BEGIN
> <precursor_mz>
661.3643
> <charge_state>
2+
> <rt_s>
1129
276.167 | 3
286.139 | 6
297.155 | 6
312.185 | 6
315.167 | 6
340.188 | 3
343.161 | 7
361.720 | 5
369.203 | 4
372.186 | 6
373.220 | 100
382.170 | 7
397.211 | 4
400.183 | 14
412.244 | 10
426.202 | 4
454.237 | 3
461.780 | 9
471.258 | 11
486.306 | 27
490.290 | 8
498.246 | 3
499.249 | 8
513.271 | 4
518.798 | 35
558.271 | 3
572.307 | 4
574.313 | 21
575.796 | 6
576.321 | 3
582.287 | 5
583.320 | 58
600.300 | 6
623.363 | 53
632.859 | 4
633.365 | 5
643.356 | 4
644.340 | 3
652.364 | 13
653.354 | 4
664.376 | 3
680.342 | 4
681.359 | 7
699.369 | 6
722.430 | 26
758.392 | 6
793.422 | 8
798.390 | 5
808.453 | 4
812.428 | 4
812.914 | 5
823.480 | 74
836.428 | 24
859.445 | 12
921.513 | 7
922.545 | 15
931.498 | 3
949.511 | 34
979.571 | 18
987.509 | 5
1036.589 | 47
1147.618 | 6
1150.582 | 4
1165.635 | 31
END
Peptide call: GVEGGVTVHIPTR
Probability: 99%
Modified residues: none | Chemical formula: C57H96N18O18 | Theoretical neutral mass: 1320.7150 Da | Precursor mass error: -0.7 ppm | Backbone bonds with an ion: 12 of 12 | Peptide ends: one end was not made by the enzyme | Residues the ladder does not order: none
What each peak is:
y3 373.220
y7 823.480
y11++ 583.320
y5 623.363
y10 1036.589
y10++ 518.798
b10 949.511
y11 1165.635
y4 486.306
y6 722.430
b9 836.428
b12++ 574.313
y9 979.571
y8 922.545
b5 400.183
precursor-H2O++ 652.364
a6 471.258
y7++ 412.244
y8++ 461.780
y9++ 490.290
b6 499.249
b8-H2O 681.359
b5-H2O 382.170
b4 343.161
a10 921.513
b7 600.300
b12 1147.618
b3 286.139
a4 315.167
a5 372.186
b8 699.369
b7-H2O 582.287
y12++ isotope 633.365
y6++ 361.720
y12++ 632.859
a7 572.307
y2 276.167
b10-H2O 931.498

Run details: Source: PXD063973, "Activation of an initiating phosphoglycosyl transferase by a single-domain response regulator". The sample was sourced from Myxococcus xanthus DK 1622. Sample details: strain: DK1622 background; material: cells. Peptides were generated by digestion with trypsin. Instrument = Orbitrap Exploris 480; fragmentation = HCD.